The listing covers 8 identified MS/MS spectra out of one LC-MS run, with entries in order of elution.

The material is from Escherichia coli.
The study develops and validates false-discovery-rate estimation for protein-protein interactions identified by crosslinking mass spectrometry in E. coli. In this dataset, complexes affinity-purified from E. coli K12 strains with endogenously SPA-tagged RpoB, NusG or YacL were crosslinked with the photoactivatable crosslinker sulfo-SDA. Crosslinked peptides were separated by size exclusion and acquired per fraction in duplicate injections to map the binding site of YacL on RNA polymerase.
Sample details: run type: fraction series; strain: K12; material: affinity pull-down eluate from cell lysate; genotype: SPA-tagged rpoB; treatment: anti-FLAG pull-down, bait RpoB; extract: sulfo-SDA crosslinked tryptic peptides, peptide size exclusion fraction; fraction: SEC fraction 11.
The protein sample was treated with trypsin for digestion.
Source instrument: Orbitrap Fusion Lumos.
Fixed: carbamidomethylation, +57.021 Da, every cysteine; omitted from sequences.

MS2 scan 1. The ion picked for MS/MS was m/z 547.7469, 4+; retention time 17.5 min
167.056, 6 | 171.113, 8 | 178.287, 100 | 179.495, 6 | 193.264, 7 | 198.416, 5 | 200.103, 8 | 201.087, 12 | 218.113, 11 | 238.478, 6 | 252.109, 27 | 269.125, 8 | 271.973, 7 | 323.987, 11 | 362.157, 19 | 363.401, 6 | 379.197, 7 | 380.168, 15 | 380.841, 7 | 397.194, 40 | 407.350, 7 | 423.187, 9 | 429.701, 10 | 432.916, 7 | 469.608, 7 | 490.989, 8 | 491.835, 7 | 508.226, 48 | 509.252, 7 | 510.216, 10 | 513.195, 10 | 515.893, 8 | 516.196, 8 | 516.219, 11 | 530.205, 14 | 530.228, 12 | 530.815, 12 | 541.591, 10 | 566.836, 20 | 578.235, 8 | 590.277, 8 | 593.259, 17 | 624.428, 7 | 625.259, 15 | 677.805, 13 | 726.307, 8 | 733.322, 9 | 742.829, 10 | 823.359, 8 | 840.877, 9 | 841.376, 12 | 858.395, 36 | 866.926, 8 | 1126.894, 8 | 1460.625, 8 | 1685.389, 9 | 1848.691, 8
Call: HNQQPTETEHQPGNEDKQA (90%)
Elemental formula: C88H134N30O36
Precursor error: +0.4 ppm
Organism: Escherichia coli
Residues whose order the peaks leave open: H1-N2, P5-Q11, P12-G13, E15-K17, Q18-A19
Fragment matches: y2+ (218.113), y5+ (590.277), y8+ (858.395), y8++ (429.701), y15++ (840.877), b2+ (252.109), b3+ (380.168), b4+ (508.226), b13++ (742.829), y2-H2O+ (200.103), y2-NH3+ (201.087), y8-NH3+ (841.376), b3-H2O+ (362.157), int. PGN (269.125), int. PGNED (513.195)

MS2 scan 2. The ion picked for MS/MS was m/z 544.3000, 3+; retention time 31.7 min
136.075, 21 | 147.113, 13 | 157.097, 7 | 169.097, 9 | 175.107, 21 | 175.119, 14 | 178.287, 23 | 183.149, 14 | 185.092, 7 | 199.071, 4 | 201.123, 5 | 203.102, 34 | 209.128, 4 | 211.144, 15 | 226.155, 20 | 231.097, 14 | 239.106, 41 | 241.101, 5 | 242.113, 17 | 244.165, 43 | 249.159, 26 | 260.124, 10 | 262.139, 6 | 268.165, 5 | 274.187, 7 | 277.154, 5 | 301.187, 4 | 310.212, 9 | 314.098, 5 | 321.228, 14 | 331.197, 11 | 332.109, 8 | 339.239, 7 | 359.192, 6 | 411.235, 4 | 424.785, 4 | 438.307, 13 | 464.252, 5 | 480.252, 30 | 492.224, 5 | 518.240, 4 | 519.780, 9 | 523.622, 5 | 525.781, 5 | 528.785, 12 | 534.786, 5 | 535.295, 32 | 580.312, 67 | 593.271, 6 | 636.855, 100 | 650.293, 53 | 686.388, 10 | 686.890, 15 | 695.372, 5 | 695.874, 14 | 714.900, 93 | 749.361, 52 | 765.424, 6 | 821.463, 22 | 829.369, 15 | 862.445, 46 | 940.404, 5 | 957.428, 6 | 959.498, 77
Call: TTGVISSNTVTRPAAR (90%)
Elemental formula: C67H119N23O24
Precursor error: -1.0 ppm
Organism: Escherichia coli
Residues whose order the peaks leave open: S6-A15
Fragment matches: y1+ (175.119), y11++ (580.312), y12++ (636.855), y13++ (686.388), y14++ (714.900), y15++ (765.424), b2+ (203.102), b3+ (260.124), b4+ (359.192), b2-H2O+ (185.092), b3-H2O+ (242.113), a2+ (175.107), a4+ (331.197), y13++ iso1 (686.890)

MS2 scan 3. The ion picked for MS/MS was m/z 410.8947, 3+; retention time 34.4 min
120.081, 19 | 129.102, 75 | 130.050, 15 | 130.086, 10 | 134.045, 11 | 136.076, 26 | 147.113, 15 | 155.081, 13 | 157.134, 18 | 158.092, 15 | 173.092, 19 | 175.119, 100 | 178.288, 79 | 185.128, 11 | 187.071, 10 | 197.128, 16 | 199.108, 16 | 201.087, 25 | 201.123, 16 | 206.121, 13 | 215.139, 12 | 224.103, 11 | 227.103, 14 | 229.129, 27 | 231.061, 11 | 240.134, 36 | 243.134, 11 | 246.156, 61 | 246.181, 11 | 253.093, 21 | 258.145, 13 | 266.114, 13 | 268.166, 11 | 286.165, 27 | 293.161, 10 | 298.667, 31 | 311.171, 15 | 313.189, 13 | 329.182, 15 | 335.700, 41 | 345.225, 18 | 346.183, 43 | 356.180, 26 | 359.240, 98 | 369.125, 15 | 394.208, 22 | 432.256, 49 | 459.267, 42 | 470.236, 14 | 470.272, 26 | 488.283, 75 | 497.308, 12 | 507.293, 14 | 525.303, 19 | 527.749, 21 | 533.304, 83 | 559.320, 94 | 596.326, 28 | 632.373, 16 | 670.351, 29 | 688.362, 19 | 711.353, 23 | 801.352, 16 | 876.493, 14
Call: EKATLEAEIAR (99%)
Elemental formula: C52H91N15O19
Precursor error: +0.6 ppm
Organism: Escherichia coli
Residues whose order the peaks leave open: E1-K2, T4-L5
Fragment matches: y1+ (175.119), y2+ (246.156), y3+ (359.240), y4+ (488.283), y5+ (559.320), y6+ (688.362), b2+ (258.145), b3+ (329.182), y1-NH3+ (158.092), y2-NH3+ (229.129), y4-H2O+ (470.272), y6-H2O+ (670.351), b2-H2O+ (240.134), b3-H2O+ (311.171), b5-H2O+ (525.303)

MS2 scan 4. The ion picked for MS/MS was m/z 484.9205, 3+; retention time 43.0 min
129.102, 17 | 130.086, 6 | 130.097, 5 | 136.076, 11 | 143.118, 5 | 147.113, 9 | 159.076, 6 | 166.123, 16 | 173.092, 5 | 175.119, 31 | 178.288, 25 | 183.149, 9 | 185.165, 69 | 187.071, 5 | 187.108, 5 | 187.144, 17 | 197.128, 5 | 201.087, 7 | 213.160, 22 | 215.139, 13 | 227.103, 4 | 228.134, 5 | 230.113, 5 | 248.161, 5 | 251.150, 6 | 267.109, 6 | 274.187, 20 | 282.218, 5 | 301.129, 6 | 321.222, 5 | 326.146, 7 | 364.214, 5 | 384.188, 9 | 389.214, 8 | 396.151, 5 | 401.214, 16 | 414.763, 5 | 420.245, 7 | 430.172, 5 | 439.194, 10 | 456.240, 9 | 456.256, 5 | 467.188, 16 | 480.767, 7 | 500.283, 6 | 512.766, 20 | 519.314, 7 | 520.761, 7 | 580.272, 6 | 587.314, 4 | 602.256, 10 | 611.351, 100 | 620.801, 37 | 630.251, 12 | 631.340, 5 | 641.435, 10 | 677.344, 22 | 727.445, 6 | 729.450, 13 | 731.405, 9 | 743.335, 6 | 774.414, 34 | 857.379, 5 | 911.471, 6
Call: VLAEEHYPLPER (99%)
Elemental formula: C66H101N17O20
Precursor error: -0.8 ppm
Organism: Escherichia coli
Residues whose order the peaks leave open: A3-E4, P8-L9, P10-E11
Fragment matches: y1+ (175.119), y3+ (401.214), y5+ (611.351), y6+ (774.414), y7+ (911.471), y7++ (456.240), y8++ (520.761), y10++ (620.801), y11++ (677.344), b2+ (213.160), y3-NH3+ (384.188), a2+ (185.165), int. AE-CO (173.092), int. AE (201.087), int. PE (227.103), int. EH (267.109), int. HY (301.129), int. EEH (396.151), int. EHY (430.172), int. AEEH (467.188), imm Y (136.076)

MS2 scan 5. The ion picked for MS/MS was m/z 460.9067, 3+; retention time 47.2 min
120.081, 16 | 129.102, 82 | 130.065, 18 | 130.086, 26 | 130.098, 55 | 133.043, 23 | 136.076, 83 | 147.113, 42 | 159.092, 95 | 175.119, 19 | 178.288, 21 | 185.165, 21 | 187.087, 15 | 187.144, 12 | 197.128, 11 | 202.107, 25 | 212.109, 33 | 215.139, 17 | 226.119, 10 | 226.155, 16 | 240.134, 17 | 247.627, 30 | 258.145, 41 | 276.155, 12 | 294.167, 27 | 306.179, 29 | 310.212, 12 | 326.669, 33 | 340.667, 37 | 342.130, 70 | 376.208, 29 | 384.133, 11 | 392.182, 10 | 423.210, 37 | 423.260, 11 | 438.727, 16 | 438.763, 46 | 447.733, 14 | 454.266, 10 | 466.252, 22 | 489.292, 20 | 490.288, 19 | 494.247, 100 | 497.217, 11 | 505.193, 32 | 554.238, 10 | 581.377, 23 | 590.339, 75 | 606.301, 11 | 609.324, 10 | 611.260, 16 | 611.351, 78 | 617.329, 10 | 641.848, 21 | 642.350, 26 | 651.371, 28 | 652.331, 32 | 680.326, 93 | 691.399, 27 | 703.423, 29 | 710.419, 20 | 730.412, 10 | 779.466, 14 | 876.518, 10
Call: YPEDPKLDYIK (99%)
Elemental formula: C65H97N13O20
Precursor error: +0.7 ppm
Organism: Escherichia coli
Residues whose order the peaks leave open: P2-D4, L7-D8, Y9-I10
Fragment matches: y1+ (147.113), y3+ (423.260), y5+ (651.371), y6+ (779.466), y7+ (876.518), y7++ (438.763), y10++ (609.324), b4+ (505.193), y1-H2O+ (129.102), y1-NH3+ (130.086), imm Y (136.076)

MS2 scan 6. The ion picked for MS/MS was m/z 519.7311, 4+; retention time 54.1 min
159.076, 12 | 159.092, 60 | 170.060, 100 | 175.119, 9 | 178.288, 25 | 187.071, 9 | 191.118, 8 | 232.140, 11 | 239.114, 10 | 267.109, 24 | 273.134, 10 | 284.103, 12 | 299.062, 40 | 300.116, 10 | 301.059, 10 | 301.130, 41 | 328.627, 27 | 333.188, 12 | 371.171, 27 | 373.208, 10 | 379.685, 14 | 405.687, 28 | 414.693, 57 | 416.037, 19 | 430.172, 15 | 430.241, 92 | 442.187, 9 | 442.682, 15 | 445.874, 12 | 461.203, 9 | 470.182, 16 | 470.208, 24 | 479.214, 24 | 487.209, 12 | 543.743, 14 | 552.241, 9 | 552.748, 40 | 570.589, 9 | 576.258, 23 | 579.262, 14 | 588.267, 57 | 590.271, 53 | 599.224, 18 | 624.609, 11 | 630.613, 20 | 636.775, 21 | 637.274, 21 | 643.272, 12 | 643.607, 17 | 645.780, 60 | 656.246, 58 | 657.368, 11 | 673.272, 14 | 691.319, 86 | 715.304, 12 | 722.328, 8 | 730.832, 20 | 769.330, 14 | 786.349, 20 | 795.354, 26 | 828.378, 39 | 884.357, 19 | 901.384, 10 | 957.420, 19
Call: WYHEGLDAFEHTCPTGR (99%)
Elemental formula: C92H126N26O28S
Precursor error: -0.1 ppm
Organism: Escherichia coli
Residues whose order the peaks leave open: none
Fragment matches: y1+ (175.119), y2+ (232.140), y3+ (333.188), y4+ (430.241), y5+ (590.271), y6+ (691.319), y7+ (828.378), y7++ (414.693), y8+ (957.420), y8++ (479.214), y9++ (552.748), y10++ (588.267), y11++ (645.780), y13++ (730.832), y14++ (795.354), y15+++ (576.258), y16+++ (630.613), b3+ (487.209), b5+ (673.272), b7+ (901.384), y7-H2O++ (405.687), y8-H2O++ (470.208), y9-H2O++ (543.743), y10-H2O++ (579.262), y11-H2O++ (636.775), b7-H2O++ (442.187), int. TG (159.076), int. EG (187.071), int. HT (239.114), int. HE (267.109), int. YH-CO (273.134), int. YH (301.130), int. YHE (430.172), imm W (159.092), y11-H2O++ iso1 (637.274)

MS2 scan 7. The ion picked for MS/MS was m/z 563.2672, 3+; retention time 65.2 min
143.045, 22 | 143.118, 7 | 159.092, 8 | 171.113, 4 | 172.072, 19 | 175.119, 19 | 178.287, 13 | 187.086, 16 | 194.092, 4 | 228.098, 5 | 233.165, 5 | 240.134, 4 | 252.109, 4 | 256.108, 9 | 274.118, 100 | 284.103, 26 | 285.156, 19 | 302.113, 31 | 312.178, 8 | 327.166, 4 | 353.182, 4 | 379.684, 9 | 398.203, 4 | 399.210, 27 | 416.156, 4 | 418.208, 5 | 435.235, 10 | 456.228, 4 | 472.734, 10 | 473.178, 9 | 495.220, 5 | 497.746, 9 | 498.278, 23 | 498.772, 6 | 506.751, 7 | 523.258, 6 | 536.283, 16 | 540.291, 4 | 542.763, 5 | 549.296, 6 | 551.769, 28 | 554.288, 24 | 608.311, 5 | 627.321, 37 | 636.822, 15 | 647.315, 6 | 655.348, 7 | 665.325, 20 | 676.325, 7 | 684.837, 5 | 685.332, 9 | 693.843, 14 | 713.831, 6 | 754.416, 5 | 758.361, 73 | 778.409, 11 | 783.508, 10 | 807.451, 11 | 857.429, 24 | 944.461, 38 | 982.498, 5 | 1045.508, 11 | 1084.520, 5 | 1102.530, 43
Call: DWNGLGTSVMEVSHR (99%)
Elemental formula: C71H110N22O24S
Precursor error: +0.8 ppm
Organism: Escherichia coli
Residues whose order the peaks leave open: D1-W2
Fragment matches: y1+ (175.119), y2+ (312.178), y3+ (399.210), y4+ (498.278), y5+ (627.321), y6+ (758.361), y6++ (379.684), y7+ (857.429), y8+ (944.461), y8++ (472.734), y9+ (1045.508), y9++ (523.258), y10+ (1102.530), y10++ (551.769), y11++ (608.311), y12++ (636.822), y13++ (693.843), b2+ (302.113), b3+ (416.156), b4+ (473.178), y10-H2O+ (1084.520), y10-H2O++ (542.763), y13-H2O++ (684.837), y13-NH3++ (685.332), b2-H2O+ (284.103), a2+ (274.118), int. GL-CO (143.118), int. GL (171.113), int. NG (172.072), int. NGL (285.156), imm W (159.092)

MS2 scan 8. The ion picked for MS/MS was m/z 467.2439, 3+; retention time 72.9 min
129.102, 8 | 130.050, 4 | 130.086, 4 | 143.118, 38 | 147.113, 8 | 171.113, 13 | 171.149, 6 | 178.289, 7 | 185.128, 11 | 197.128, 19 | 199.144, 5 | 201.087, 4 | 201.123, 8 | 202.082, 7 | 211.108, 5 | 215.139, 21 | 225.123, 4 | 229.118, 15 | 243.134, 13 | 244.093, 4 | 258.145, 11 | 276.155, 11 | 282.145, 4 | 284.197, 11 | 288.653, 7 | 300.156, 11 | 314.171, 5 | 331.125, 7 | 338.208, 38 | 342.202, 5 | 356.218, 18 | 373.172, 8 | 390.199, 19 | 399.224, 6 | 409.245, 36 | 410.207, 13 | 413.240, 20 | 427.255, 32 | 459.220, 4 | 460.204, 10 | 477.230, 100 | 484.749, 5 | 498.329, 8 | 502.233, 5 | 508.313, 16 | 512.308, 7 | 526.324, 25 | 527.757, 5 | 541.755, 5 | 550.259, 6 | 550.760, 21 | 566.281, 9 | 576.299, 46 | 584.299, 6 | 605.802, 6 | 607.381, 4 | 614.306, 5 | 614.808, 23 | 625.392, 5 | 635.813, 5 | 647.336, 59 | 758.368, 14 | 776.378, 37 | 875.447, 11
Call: EVIGQKSNGNPEK (90%)
Elemental formula: C58H98N18O22
Precursor error: -0.3 ppm
Organism: Escherichia coli
Residues whose order the peaks leave open: E1-V2, Q5-P11
Fragment matches: y1+ (147.113), y2+ (276.155), b2+ (229.118), b3+ (342.202), b4+ (399.224), y1-H2O+ (129.102), y1-NH3+ (130.086), y2-H2O+ (258.145), b2-H2O+ (211.108), a2+ (201.123)